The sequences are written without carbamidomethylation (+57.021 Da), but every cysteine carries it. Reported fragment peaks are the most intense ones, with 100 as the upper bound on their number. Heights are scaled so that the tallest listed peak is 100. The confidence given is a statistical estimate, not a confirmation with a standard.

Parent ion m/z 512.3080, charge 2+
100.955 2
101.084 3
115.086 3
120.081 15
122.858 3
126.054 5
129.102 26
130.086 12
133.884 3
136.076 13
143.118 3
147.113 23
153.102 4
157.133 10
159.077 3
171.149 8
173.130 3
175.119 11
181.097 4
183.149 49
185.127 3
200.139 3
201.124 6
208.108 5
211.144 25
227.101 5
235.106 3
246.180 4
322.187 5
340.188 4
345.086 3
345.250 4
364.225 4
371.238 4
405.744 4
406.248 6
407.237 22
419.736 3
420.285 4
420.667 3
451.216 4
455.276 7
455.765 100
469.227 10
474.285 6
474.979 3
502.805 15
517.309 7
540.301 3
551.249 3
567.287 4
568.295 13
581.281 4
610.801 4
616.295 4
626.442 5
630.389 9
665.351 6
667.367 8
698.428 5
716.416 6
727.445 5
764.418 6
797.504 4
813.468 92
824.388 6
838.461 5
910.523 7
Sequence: LPPELEVVK (99%)
Modifications: none
Molecular formula: C48H82N10O14
Calculated monoisotopic mass: 1022.6012 Da
Precursor mass error: +0.2 ppm
Explained intensity: 62%
Source protein: Uncharacterized protein (AXG93_3040s1270, A0A176VZU1)
Fragment matches: 129.102 y1-H2O, 130.086 y1-NH3, 147.113 y1, 183.149 a2, 211.144 b2, 227.101 PE internal, 246.180 y2, 340.188 PEL internal, 345.250 y3, 407.237 y7(2+), 455.765 y8(2+), 469.227 PELE internal, 568.295 PELEV internal, 665.351 PPELEV internal, 667.367 PELEVV internal, 716.416 y6, 813.468 y7, 910.523 y8

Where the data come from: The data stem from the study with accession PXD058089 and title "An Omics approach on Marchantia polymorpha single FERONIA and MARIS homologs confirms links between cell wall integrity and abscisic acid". Source species: Marchantia polymorpha. Experimental condition: run type: fraction series; material: thallus with rhizoids; pooled conditions: Tak-1, Tak-2, Mpfer-1, Mpmri-1; extract: strong cation exchange fractionation; fraction: SCX fraction 6. Enzymatic digestion was performed using trypsin. Precursors were fragmented using HCD; instrument: Q Exactive Plus.